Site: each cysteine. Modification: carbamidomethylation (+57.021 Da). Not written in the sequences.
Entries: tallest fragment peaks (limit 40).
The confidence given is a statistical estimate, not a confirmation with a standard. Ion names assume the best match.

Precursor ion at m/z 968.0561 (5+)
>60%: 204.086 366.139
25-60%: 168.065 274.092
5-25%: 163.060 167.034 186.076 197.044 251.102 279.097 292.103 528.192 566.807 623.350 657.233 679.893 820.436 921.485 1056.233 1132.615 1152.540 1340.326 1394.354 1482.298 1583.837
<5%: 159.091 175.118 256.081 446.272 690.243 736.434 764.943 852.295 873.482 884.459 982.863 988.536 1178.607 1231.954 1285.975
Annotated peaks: y1 +R at 175.118; y4 +TGL at 446.272; y7 +CTL at 820.436; y8 +T at 921.485; b10 at 1132.615; b10 2+ at 566.807; b11 2+ +L at 623.350; b12 2+ +L at 679.893; b13 2+ +L at 736.434; b14 2+ +G at 764.943; oxonium HexNAc-2H2O at 168.065; oxonium HexNAc-H2O at 186.076; oxonium HexNAc at 204.086; oxonium NeuAc-H2O at 274.092; oxonium NeuAc at 292.103; oxonium HexHexNAc at 366.139; oxonium Hex2HexNAc at 528.192; oxonium HexHexNAcNeuAc at 657.233; Y0 3+ at 988.536; Y1 3+ at 1056.233; Y4 3+ at 1231.954; Y5 3+ at 1285.975; Y0 2+ at 1482.298; Y1 2+ at 1583.837
Best candidate: LSLHRPALEDLLLGSEAN[Glycan:HexNAc3Hex6NeuAc1]LTCTLTGLR (90%)
Molecular formula: C199H335N41O94S
Matched intensity: 83%

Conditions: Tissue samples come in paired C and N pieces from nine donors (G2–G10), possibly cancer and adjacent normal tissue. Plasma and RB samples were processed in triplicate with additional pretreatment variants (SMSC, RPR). The sample: material: plasma. Protein cleavage by trypsin. The technique used to fragment the peptides was HCD.